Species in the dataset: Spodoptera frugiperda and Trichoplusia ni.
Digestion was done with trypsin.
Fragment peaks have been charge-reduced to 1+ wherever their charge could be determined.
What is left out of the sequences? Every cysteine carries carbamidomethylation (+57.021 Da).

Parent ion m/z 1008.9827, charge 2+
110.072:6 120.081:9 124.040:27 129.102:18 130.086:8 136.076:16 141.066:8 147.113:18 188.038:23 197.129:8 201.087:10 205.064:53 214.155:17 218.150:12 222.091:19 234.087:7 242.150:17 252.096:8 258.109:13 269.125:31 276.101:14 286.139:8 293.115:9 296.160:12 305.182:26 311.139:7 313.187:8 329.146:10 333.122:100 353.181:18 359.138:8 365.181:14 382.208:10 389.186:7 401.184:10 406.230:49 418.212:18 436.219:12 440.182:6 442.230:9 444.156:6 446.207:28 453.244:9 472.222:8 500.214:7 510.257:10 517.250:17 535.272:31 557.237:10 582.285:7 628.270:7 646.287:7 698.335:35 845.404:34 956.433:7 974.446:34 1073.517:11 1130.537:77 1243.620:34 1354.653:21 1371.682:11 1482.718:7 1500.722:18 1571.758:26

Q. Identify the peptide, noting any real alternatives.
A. GM[Oxidation]QLAEQLGVEFYETSAK
Conf.: high

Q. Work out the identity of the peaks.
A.
120.08 imm F
129.10 y1-H2O
130.09 y1-NH3
136.08 imm Y
141.07 b2-CH4SO
147.11 y1
201.09 AE internal
205.06 b2
214.16 QL-CO internal
218.15 y2
242.15 QL internal
258.11 EQ internal
269.13 b3-CH4SO
276.10 M[Oxidation]Q internal
286.14 GVE internal
293.12 YE internal
305.18 y3
311.14 FY internal
313.19 QLA internal
329.15 AEQ internal
333.12 b3
382.21 b4-CH4SO
389.19 M[Oxidation]QL internal
406.23 y4
418.21 a4
440.18 EFY internal
442.23 QLAE internal
446.21 b4
453.24 b5-CH4SO
500.21 b5-NH3
535.27 y5
582.29 b6-CH4SO
628.27 b6-H2O
646.29 b6
698.34 y6
845.40 y7
956.43 y8-H2O
974.45 y8
1073.52 y9
1130.54 y10
1243.62 y11
1354.65 y12-NH3
1371.68 y12
1500.72 y13
1571.76 y14